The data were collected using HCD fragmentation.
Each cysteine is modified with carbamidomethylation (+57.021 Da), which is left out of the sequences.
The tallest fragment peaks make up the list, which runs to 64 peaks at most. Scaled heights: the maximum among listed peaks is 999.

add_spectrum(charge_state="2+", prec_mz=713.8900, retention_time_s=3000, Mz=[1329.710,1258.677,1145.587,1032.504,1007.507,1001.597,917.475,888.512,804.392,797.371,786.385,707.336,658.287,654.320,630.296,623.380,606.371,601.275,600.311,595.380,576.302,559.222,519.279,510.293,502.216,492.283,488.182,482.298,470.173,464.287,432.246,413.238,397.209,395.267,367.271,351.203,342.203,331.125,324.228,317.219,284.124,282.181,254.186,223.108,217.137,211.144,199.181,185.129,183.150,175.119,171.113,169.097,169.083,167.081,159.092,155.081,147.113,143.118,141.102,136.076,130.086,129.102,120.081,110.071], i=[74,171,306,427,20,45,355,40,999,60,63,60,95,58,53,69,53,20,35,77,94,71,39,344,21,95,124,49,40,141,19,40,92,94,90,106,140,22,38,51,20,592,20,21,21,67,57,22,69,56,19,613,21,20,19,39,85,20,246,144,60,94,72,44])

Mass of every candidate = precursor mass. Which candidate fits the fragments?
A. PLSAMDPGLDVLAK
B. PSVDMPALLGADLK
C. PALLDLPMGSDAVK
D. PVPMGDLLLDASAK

Best fit: C
b and y ions matched: 3 for A, 2 for B, 17 for C and 2 for D.

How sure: 90%
Assignments:
804.392  y8
169.097  b2
282.181  b3
1032.504  y10
917.475  y9
510.293  b5
1145.587  y11
141.102  a2
1258.677  y12
342.203  LLD internal
488.182  PMGSD internal
492.283  b5-H2O
129.102  y1-H2O
395.267  b4
576.302  y6
367.271  a4
147.113  y1
595.380  a6
1329.710  y13
559.222  PMGSDA internal
623.380  b6
183.150  LP-CO internal
211.144  LP internal
786.385  y8-H2O
130.086  y1-NH3
707.336  y7
317.219  y3
482.298  a5
413.238  ALLD internal
519.279  y5
331.125  GSDA internal
185.129  AL internal
254.186  a3
143.118  AV-CO internal
432.246  y4
171.113  AV internal